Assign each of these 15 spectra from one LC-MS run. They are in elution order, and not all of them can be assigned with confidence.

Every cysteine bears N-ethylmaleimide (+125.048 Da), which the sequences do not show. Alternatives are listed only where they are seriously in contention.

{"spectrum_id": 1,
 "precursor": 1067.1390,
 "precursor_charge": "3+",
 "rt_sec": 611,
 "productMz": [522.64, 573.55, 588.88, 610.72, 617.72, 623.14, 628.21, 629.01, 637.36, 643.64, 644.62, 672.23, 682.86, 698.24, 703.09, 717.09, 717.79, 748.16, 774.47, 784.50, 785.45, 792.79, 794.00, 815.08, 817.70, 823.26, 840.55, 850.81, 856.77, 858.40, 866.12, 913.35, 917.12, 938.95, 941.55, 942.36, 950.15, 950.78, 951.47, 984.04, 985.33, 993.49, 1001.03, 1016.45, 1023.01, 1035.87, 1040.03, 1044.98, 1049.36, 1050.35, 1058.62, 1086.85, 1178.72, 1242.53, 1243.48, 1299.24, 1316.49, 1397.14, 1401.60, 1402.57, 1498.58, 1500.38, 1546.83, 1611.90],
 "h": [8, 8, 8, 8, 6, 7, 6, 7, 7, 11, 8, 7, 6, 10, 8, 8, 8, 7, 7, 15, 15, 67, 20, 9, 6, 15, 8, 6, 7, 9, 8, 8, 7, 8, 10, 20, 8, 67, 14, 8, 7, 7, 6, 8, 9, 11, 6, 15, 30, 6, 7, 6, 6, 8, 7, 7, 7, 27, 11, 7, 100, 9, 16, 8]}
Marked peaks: none made
Putative peptide: unassigned

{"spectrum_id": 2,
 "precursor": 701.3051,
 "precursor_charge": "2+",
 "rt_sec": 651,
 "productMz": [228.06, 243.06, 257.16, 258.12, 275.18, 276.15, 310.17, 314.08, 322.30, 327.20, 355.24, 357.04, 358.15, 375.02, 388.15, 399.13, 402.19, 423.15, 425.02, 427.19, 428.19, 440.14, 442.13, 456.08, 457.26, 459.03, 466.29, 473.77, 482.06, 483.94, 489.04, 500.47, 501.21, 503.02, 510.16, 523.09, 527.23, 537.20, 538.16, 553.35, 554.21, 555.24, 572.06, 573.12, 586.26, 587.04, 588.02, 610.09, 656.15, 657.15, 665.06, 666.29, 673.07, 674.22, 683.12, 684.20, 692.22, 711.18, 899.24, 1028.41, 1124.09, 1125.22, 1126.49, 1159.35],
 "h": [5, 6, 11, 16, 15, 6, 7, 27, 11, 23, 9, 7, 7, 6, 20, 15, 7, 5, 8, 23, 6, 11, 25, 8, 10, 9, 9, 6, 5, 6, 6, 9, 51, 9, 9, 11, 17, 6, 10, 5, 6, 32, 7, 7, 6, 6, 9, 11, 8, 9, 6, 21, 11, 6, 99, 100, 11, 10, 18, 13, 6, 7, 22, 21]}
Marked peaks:
466.29  y4
523.09  y5 +G
610.09  y6 +S
711.18  y7 +T
899.24  y9 +ST
1028.41  y10 +E
1159.35  y11 +M
243.06  b2 +NQ
503.02  b4 +ME
357.04  b3-NH3
572.06  b5-H2O
673.07  b6-H2O
692.22  precursor-H2O++
Putative peptide: NQMESTTSGGSFR 95%
Mods: none
Precursor mass error: -2.4 ppm
Bond coverage: 7 of 12

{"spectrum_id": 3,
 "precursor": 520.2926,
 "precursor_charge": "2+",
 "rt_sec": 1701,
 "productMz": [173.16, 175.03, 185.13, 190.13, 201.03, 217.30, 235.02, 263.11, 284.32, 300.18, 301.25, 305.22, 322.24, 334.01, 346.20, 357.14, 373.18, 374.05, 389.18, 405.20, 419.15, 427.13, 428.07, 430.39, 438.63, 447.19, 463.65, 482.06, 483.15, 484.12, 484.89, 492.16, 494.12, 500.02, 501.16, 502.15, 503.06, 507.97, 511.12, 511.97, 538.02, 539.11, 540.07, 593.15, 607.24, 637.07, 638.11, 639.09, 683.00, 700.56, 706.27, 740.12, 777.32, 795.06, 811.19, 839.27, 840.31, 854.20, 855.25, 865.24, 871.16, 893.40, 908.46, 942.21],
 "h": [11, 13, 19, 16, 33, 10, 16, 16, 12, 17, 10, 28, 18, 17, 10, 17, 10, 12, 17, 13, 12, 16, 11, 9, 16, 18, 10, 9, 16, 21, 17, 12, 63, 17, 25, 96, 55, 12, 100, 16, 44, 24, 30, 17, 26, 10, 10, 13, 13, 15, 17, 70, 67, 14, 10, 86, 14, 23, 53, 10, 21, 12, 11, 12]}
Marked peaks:
357.14  y3 +PIK
494.12  y4 +H
607.24  y5 +L
706.27  y6 +V
777.32  y7 +A
389.18  y7++
908.46  y8 +M
263.11  b2 +MM
334.01  b3 +A
683.00  b6 +VLH
893.40  b8 +PI
235.02  a2
511.12  precursor-H2O++
Putative peptide: MMAVLHPIK 95%
Mods: none
Precursor mass error: -1.1 ppm
Bond coverage: 7 of 8

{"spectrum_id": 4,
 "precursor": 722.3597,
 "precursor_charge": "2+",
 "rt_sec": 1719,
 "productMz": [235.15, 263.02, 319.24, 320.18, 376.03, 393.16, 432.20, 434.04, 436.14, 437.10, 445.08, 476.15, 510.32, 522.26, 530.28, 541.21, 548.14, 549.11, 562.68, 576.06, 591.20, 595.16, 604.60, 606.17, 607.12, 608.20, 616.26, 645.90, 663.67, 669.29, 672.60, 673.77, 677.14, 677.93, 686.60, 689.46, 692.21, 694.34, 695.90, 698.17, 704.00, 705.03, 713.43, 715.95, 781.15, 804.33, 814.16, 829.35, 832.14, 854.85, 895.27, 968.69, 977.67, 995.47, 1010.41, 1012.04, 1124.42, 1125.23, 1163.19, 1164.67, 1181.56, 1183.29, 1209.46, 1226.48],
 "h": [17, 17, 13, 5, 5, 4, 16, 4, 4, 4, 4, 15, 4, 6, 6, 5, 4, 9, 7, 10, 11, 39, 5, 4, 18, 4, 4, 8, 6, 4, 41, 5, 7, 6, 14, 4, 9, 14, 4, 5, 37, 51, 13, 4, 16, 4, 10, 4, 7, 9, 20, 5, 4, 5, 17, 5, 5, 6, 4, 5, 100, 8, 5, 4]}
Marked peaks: none made
Putative peptide: not identified

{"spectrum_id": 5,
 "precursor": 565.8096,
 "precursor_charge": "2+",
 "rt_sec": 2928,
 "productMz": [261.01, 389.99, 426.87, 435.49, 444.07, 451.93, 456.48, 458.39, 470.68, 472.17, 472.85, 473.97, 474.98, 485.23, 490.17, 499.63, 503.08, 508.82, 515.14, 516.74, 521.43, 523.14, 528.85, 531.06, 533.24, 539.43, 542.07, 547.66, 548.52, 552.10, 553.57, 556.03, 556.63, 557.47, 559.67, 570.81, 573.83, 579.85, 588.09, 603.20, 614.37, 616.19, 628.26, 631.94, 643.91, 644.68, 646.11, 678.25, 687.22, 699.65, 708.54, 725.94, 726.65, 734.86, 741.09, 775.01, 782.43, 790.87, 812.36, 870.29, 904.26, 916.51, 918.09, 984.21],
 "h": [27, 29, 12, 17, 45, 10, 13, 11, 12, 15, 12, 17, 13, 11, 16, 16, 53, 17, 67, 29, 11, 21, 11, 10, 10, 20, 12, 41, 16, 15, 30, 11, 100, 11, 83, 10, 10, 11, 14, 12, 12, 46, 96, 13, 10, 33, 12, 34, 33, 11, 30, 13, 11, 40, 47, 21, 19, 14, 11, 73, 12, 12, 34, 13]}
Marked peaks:
444.07  y4
515.14  y5 +A
628.26  y6 +I
870.29  y8 +EI
261.01  b2 +ME
389.99  b3 +E
503.08  b4 +I
616.19  b5 +I
687.22  b6 +A
556.63  precursor-H2O++
Putative peptide: MEEIIAPISK 90%
Mods: none
Precursor mass error: -0.6 ppm
Bond coverage: 5 of 9

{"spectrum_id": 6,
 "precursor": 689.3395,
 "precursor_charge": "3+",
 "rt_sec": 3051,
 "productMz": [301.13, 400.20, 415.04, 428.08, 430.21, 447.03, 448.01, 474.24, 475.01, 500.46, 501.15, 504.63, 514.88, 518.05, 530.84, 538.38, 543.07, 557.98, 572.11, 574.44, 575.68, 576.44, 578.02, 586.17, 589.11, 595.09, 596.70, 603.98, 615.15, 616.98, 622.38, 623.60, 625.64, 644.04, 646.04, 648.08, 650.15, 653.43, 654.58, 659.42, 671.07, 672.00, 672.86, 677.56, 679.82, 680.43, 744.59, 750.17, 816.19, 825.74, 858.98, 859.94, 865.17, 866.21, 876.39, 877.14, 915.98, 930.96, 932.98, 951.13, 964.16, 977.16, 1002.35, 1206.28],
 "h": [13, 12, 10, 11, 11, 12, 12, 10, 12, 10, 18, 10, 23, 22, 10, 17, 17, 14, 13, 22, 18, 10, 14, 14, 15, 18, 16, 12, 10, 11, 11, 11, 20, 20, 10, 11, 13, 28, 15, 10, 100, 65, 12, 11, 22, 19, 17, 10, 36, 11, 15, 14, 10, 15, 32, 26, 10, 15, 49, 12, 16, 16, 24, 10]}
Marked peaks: none made
Putative peptide: not identified

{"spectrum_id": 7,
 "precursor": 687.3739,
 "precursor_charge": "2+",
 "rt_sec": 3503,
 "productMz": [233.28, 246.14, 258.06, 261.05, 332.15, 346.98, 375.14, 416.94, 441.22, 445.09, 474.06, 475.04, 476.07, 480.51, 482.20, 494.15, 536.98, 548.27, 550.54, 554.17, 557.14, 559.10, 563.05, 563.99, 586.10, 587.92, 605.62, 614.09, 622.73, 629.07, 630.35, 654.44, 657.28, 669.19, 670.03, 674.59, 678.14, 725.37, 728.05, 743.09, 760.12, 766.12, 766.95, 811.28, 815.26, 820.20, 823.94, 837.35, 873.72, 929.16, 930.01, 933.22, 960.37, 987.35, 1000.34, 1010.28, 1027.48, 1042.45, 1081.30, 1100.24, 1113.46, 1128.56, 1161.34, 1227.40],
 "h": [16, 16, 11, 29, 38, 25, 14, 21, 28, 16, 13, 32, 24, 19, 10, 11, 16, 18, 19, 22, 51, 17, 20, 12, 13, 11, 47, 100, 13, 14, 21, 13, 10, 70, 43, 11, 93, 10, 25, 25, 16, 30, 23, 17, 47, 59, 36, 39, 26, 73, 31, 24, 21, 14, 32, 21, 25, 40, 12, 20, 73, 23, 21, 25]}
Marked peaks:
346.98  y3 +AEK
614.09  y6 +PGL
728.05  y7 +N
815.26  y8 +S
929.16  y9 +N
1042.45  y10 +L
1113.46  y11 +A
557.14  y11++
261.05  b2 +LF
332.15  b3 +A
445.09  b4 +L
559.10  b5 +N
760.12  b7 +SN
1027.48  b10 +PGL
1227.40  b12 +AE
258.06  y2-H2O
1010.28  b10-NH3
678.14  precursor-H2O++
930.01  y9 M+1
Putative peptide: LFALNSNPGLAEK 99%
Mods: none
Precursor mass error: -1.3 ppm
Bond coverage: 8 of 12

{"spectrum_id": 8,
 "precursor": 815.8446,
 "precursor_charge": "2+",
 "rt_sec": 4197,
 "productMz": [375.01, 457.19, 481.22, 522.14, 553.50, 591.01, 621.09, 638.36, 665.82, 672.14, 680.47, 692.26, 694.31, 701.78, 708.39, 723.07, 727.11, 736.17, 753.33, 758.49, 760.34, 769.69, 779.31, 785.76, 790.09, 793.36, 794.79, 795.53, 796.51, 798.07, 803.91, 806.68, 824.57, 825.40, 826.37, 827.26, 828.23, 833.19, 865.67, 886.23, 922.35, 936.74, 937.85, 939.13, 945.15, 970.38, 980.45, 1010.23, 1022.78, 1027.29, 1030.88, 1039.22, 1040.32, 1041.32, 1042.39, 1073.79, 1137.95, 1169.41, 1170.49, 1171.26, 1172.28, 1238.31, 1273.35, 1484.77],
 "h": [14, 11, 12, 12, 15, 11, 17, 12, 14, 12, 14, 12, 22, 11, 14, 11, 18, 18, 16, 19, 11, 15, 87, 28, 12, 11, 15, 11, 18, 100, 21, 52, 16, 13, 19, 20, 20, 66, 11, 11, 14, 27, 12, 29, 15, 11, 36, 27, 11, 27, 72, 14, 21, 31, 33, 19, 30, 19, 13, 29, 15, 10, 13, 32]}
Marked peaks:
375.01  y2 +CK
522.14  y3 +F
621.09  y4 +V
736.17  y5 +D
833.19  y6 +P
970.38  y7 +H
1027.29  y8 +G
760.34  y12++
798.07  b7
1010.23  b9 +PD
1238.31  b11-H2O
806.68  precursor-H2O++
Putative peptide: [-17.0265]-QSEEFGHPDVFCK 98%
Mods: cyclisation to pyroglutamate on the N-terminus
Precursor mass error: -1.4 ppm
Bond coverage: 8 of 12

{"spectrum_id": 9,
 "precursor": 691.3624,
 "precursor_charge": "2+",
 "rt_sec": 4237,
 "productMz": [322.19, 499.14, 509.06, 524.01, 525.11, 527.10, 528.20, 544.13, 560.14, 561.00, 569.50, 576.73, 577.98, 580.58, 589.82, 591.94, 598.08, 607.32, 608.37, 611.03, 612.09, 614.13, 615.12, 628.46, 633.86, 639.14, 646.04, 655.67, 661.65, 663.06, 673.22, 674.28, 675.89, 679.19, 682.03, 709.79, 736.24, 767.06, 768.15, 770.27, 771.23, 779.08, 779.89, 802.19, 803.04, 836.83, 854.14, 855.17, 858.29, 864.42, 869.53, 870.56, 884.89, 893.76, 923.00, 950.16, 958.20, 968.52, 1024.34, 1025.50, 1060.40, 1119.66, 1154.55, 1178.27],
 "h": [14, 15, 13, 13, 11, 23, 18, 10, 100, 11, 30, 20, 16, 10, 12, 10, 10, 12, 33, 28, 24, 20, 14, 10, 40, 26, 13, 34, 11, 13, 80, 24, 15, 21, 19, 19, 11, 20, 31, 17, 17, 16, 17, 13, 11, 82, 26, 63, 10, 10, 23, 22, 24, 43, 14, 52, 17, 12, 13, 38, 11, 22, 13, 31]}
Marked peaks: none made
Putative peptide: no confident match

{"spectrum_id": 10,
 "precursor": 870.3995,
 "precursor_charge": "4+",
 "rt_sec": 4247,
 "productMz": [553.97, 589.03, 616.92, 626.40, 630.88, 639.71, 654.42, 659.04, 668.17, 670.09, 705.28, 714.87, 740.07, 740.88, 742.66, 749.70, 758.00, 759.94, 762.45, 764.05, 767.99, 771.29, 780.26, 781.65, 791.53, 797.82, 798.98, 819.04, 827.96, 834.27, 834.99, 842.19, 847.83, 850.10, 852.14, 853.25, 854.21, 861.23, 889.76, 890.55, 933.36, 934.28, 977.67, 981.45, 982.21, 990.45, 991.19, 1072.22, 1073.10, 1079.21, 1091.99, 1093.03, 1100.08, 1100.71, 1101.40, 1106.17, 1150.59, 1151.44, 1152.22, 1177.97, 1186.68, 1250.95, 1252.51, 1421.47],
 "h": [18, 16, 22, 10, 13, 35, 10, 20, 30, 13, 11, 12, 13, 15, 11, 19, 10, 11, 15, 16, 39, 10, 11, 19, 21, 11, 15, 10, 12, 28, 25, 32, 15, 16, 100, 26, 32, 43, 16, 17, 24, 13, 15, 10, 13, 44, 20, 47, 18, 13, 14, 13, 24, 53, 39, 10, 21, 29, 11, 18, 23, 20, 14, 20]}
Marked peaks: none made
Putative peptide: no confident match

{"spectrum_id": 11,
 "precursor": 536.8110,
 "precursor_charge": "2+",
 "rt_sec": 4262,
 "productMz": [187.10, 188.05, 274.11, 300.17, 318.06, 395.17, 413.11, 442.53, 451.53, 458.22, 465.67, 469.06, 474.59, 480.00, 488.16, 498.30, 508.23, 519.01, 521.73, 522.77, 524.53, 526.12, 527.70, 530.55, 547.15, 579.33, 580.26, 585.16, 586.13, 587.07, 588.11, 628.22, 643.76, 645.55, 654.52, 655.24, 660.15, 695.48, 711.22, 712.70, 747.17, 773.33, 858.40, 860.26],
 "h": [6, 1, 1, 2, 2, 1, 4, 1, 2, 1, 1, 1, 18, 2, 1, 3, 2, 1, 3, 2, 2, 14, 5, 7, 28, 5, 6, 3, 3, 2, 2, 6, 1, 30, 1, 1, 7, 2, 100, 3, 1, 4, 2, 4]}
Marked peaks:
547.15  y4
660.15  y5 +L
773.33  y6 +L
300.17  b3 +LGE
413.11  b4 +L
526.12  b5 +L
498.30  a5
527.70  precursor-H2O++
Putative peptide: LGELLPQFR 90%
Mods: none
Precursor mass error: -0.2 ppm
Bond coverage: 3 of 8

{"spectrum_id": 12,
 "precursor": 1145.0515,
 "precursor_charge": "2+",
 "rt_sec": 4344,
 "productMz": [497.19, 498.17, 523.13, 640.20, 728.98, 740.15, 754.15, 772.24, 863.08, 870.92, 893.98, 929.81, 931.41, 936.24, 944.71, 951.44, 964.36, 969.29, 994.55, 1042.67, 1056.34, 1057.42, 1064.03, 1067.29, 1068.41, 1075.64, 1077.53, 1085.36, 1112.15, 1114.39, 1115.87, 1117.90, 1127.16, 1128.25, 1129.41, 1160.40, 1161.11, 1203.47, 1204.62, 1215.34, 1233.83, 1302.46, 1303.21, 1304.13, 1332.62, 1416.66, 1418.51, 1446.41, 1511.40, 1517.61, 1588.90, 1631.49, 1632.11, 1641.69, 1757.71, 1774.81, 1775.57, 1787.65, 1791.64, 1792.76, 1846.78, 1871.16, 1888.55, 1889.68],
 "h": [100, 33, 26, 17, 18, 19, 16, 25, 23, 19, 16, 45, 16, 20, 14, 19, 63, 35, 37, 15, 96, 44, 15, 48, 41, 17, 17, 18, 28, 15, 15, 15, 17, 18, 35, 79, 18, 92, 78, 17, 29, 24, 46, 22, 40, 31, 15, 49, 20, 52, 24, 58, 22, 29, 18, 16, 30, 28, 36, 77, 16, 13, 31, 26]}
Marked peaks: none made
Putative peptide: none found

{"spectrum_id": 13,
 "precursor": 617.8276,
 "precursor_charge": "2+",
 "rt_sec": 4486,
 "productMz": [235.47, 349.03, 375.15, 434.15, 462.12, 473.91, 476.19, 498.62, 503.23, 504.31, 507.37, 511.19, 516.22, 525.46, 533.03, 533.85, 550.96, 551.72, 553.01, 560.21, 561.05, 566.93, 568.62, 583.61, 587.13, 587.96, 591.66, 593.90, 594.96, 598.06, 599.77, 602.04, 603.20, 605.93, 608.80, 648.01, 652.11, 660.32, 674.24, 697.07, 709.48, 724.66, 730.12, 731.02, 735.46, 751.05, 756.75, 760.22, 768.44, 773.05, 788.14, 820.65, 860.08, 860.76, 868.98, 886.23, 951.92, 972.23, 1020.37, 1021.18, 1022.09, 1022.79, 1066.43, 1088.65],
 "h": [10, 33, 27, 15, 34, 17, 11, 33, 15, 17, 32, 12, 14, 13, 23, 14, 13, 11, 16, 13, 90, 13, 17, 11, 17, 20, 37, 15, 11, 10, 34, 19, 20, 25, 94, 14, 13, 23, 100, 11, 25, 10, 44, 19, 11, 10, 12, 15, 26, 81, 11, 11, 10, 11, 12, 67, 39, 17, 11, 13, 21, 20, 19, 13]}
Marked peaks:
375.15  y2 +CK
587.13  y4 +LV
674.24  y5 +S
773.05  y6 +V
886.23  y7 +L
349.03  b3 +YGQ
462.12  b4 +L
561.05  b5 +V
434.15  a4
608.80  precursor-H2O++
Putative peptide: YGQLVSLVCK 95%
Mods: only the fixed ones
Precursor mass error: -1.7 ppm
Bond coverage: 5 of 9

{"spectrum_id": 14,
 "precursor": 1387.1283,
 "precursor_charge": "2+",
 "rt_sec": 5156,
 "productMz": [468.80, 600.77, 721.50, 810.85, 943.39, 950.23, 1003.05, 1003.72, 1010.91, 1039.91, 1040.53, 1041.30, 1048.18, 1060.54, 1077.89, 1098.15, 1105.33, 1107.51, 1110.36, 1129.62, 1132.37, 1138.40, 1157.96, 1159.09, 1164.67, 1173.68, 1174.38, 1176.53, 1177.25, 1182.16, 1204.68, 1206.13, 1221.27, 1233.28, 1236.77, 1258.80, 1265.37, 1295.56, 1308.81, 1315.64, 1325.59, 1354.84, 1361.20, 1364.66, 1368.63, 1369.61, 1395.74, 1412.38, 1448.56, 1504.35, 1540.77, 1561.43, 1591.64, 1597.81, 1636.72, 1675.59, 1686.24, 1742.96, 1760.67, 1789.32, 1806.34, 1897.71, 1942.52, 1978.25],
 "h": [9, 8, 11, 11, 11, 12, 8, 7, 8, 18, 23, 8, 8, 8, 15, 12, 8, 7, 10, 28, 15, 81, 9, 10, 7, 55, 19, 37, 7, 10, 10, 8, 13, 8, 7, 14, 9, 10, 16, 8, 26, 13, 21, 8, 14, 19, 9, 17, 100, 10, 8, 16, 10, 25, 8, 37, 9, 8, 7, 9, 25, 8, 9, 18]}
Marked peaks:
1176.53  y9
1361.20  y11 +GQ
1448.56  y12 +S
1561.43  y13 +I
1675.59  y14 +N
1806.34  y15 +M
1138.40  y19++
1173.68  y20++ +A
1098.15  b10
1325.59  b12 +NI
1412.38  b13 +S
1760.67  b16 +GQY
1164.67  y20-H2O++
950.23  b9-NH3
Putative peptide: AIELAPENEMNISGQYNNYENMTK 90%
Mods: none
Precursor mass error: +1.8 ppm
Bond coverage: 9 of 23

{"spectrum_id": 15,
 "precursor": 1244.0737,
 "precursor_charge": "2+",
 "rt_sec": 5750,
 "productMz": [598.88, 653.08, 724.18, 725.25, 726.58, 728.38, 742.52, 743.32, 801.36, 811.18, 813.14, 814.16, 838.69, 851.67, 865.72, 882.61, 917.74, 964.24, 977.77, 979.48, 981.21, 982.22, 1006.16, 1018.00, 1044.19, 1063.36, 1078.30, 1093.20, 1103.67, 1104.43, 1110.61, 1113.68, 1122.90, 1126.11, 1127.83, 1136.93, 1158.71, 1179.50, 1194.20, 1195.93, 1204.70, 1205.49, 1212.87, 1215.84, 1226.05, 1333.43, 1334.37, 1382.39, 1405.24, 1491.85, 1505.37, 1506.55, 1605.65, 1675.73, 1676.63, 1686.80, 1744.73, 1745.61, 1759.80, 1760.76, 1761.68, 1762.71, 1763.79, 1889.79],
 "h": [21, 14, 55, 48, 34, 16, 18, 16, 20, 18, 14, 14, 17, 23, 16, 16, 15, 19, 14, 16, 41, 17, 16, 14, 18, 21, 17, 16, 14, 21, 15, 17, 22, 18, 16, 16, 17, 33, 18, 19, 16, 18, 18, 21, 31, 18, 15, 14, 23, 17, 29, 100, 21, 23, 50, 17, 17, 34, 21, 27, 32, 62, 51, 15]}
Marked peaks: none made
Putative peptide: no confident match

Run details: Protease for the digest: trypsin. Fragment spectra were generated by CID and measured on Orbitrap Fusion Lumos. The fragment scans are low resolution (about ±0.5 m/z).